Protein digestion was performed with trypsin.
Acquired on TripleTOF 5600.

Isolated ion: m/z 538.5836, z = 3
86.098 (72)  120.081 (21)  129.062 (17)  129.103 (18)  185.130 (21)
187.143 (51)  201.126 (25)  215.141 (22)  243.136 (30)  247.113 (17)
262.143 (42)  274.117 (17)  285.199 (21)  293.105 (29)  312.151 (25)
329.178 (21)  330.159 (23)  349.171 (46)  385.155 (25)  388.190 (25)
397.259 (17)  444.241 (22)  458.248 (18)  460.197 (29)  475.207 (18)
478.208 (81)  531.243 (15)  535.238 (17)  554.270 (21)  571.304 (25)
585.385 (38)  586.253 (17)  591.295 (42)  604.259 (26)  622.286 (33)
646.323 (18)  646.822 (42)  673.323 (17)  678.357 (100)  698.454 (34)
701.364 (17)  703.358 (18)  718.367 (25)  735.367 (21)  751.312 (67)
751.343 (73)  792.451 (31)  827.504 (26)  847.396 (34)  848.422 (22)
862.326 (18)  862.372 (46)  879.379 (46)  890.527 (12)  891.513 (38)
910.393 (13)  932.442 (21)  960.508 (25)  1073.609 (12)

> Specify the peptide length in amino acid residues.
It contains 13 residues.

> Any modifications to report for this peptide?
Yes. Modification entry: carbamidomethylation on C8.

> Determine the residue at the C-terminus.
K (lysine).

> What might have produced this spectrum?
EYLESLQC[Carbamidomethyl]LESDK 99%

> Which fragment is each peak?
262.143,y2+ +DK
349.171,y3+ +S
478.208,y4+ +E
591.295,y5+ +L
751.343,y6+ +C[Carbamidomethyl]
879.379,y7+ +Q
535.238,b4+
735.367,b6+ +SL
129.103,y1-H2O+
460.197,y4-H2O+
862.372,y7-NH3+
531.243,y9-H2O++
388.190,b3-H2O+
604.259,b5-H2O+
329.178,SLQ internal
86.098,imm L/I

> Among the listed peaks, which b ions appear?
b4 and b6.

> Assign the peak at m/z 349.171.
m/z 349.171 = y3+; the last 3 residues (SDK), charge 1+.